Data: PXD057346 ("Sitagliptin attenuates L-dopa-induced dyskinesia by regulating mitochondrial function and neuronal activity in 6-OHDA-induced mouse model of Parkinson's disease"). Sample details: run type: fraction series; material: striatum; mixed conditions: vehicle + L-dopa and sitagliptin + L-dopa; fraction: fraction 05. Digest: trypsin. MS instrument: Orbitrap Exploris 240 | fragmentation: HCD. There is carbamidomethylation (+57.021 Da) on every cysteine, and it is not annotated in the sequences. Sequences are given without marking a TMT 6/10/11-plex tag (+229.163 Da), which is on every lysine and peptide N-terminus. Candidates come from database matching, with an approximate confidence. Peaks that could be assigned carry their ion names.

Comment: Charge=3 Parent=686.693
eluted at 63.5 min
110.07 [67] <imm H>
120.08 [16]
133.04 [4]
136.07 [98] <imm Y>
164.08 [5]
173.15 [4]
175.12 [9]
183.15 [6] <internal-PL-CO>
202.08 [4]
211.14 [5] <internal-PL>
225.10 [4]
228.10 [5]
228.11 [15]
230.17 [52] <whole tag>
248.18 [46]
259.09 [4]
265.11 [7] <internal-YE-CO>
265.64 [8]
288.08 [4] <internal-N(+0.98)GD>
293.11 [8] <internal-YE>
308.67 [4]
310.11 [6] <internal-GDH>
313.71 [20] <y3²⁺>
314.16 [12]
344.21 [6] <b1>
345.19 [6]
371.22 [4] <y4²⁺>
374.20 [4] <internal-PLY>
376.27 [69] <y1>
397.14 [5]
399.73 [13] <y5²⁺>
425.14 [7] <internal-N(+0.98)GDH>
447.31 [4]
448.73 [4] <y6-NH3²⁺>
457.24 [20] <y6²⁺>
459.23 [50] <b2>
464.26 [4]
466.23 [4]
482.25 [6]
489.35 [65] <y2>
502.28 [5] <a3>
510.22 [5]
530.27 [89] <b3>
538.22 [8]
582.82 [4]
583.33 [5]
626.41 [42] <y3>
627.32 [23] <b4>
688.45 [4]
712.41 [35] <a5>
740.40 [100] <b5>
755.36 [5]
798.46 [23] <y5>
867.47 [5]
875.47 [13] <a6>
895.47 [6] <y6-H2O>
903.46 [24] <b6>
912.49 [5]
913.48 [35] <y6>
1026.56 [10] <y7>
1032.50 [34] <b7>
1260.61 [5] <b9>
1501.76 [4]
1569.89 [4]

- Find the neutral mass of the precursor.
  From (m/z − 1.00728) × 3 we get 2057.057 Da.

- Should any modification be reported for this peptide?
  Yes, deamidation on N9.

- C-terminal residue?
  It is lysine (K).

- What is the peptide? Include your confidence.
  1. NDAPLYEIN(+0.98)GDHLK (0.99)

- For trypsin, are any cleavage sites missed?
  Count: 0.

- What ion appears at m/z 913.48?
  The ion y6 accounts for m/z 913.48: the last 6 residues (NGDHLK), charge 1+.

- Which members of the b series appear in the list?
  b1, b2, b3, b4, b5, b6, b7 and b9.